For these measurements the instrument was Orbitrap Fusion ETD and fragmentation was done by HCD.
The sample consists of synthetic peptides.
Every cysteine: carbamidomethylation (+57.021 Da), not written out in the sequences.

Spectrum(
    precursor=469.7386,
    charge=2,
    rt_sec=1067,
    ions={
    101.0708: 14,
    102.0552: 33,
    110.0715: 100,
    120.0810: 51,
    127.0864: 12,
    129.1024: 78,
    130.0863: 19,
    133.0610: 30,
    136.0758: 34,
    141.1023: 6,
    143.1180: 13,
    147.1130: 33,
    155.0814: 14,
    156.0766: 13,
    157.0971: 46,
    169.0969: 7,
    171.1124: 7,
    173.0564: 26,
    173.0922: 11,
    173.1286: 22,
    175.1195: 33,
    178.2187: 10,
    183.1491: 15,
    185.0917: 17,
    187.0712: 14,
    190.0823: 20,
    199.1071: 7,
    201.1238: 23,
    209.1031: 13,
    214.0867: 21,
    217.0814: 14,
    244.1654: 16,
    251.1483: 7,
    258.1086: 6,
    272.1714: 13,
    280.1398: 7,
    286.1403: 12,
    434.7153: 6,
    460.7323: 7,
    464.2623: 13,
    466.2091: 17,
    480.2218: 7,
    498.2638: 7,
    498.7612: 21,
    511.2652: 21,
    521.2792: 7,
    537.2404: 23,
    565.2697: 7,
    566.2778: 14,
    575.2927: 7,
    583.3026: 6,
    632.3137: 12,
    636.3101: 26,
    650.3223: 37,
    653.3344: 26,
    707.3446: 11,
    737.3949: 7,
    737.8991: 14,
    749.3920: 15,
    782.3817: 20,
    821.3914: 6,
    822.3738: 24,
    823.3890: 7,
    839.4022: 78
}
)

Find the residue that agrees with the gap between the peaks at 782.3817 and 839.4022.
The two peaks differ by 57.0205; this matches glycine (G), residue mass 57.0215.

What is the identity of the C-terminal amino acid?
Asparagine, i.e. N.

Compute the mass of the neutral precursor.
Neutral mass = 2 × (m/z − 1.00728) = 937.463 Da.

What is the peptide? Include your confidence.
1. VGEAAHALGN, probability 99%

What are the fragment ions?
  133.0610 y1+
  190.0823 y2+
  511.2652 y5+
  653.3344 y7+
  782.3817 y8+
  839.4022 y9+
  157.0971 b2+
  286.1403 b3+
  565.2697 b6+
  636.3101 b7+
  749.3920 b8+
  173.0564 y2-NH3+
  821.3914 y9-H2O+
  822.3738 y9-NH3+
  129.1024 a2+
  460.7323 p-H2O++
  143.1180 internal LG-CO
  171.1124 internal LG
  187.0712 internal GE
  209.1031 internal AH
  258.1086 internal GEA
  280.1398 internal AAH
  102.0552 Imm-E
  110.0715 Imm-H
  823.3890 y9-NH3+ M+1